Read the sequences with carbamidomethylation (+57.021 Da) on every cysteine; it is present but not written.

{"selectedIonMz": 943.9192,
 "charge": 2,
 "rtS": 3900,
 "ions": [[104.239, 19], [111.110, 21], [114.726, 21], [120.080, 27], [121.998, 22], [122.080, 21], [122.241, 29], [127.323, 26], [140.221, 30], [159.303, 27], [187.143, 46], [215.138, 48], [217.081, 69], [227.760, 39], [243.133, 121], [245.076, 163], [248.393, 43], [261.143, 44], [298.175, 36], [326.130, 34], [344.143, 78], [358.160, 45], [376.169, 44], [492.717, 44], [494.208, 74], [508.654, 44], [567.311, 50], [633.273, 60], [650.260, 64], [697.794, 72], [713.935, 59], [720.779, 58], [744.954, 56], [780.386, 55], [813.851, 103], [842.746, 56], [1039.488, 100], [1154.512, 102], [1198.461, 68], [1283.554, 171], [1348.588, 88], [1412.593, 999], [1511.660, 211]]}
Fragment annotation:
  120.080 Imm-F
  187.143 a2
  215.138 b2
  217.081 int. TD
  243.133 y2-H2O
  245.076 int. DE
  261.143 y2
  298.175 b3-H2O
  344.143 int. EVD
  358.160 y3-H2O
  376.169 y3
  633.273 b11-H2O++
  697.794 b12-H2O++
  813.851 b14++
  1039.488 b9
  1154.512 b10
  1283.554 b11
  1348.588 b12-CH4SO
  1412.593 b12
  1511.660 b13
Candidates, best first:
#1 LTTM[Oxidation]GDRFTDEEVDEL, probability 90%
Mods: oxidation on M4
Formula: C78H123N19O33S
Precursor error: -0.7 ppm
Explained intensity: 73%
Cleavages seen: 7 of 15
Order not shown by the fragments: L1-T2, T3-T9, E15-L16

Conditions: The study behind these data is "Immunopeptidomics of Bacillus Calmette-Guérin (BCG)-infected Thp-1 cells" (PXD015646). Experimental condition: organism: Homo sapiens infected with Mycobacterium bovis BCG; strain: THP-1; material: macrophage-like cells (PMA-differentiated); treatment: infection with BCG-GFP; extract: HLA class I-bound peptides (W6/32 immunoprecipitation); fraction: pooled odd HPLC fractions. Enzyme: none (no digestion step). Acquisition was done on Orbitrap Fusion Lumos.